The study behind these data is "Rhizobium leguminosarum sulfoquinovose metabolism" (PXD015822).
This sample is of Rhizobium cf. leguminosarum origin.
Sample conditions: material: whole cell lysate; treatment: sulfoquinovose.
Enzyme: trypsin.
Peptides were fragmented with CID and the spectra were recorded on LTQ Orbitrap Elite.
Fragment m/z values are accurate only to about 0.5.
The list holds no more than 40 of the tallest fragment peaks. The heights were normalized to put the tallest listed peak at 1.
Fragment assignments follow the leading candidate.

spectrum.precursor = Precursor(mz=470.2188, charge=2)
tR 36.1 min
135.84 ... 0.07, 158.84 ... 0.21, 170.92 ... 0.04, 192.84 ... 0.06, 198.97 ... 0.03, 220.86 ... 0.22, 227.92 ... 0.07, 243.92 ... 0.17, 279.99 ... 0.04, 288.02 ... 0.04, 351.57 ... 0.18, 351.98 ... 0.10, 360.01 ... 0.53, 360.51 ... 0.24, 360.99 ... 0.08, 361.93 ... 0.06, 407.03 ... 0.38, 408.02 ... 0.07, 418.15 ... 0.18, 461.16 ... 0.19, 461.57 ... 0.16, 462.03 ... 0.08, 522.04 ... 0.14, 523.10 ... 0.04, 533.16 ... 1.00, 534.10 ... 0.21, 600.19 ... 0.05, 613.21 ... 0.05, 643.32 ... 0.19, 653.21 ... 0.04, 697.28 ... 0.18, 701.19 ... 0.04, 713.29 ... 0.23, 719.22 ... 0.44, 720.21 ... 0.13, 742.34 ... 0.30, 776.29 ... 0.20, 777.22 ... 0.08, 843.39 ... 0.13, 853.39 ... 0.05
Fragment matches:
158.84  W immonium
192.84  a2
220.86  b2
360.01  y6++
407.03  b3
408.02  b3 13C
418.15  y4
461.16  p-H2O++
522.04  b4
523.10  b4 13C
533.16  y5
534.10  y5 13C
701.19  y6-H2O
719.22  y6
720.21  y6 13C
776.29  y7
777.22  y7 13C
Assignment: YGWN[+0.9840]GSVR
Est. probability: 99%
Lower-ranked matches: none
Chemical formula: C42H58N12O13
Calculated monoisotopic mass: 938.4246 Da
Bonds covered: 4 of 7
Measured neutral mass: 938.423 Da